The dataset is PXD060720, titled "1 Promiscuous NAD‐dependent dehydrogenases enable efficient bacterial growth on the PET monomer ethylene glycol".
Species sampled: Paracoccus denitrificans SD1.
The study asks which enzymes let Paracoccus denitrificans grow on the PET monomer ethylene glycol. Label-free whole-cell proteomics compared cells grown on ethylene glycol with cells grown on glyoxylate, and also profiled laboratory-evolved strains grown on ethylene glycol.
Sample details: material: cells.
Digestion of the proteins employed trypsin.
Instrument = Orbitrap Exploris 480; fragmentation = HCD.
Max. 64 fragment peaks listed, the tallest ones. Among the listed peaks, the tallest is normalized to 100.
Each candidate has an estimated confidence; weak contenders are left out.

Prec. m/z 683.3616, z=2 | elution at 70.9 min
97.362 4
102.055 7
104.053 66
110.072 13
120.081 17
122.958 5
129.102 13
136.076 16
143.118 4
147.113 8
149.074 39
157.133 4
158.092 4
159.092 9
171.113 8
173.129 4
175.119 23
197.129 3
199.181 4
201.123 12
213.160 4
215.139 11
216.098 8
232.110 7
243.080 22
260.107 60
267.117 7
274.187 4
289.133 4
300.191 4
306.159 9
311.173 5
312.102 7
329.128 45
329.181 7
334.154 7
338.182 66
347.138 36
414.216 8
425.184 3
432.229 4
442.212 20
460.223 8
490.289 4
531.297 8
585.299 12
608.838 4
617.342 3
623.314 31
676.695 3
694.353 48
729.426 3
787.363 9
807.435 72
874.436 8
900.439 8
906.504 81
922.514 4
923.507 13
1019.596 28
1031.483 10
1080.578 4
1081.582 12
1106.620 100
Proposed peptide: MQSIVIAGLDYR
Assignment confidence: firm
Mods: none
Mass error: -2.6 ppm
Backbone bonds with an ion: 8 of 11
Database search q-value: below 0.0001
Neutral mass: 1364.709 Da
Order not shown by the fragments: M1-Q2, G8-D10
Annotated peaks:
immonium M: 104.053
immonium Y: 136.076
GL-CO internal: 143.118
y1-NH3+: 158.092
GL internal: 171.113
SI-CO internal: 173.129
y1+: 175.119
SI internal: 201.123
IV internal: 213.160
QS internal: 216.098
a2+: 232.110
b2-NH3+: 243.080
b2+: 260.107
SIV internal: 300.191
QSI-H2O internal: 311.173
b3-H2O+: 329.128
QSI internal: 329.181
y2+: 338.182
b3+: 347.138
a4+: 432.229
b4-H2O+: 442.212
b4+: 460.223
y11-H2O++: 608.838
y5+: 623.314
y6+: 694.353
y7+: 807.435
y8+: 906.504
y9+: 1019.596
y10+: 1106.620
Probably co-isolated: WFMLSDSPPER/2 at m/z 682.82, with b2+ 334.154, y5+ 585.299, y7+ 787.363, y8+ 900.439, y9+ 1031.483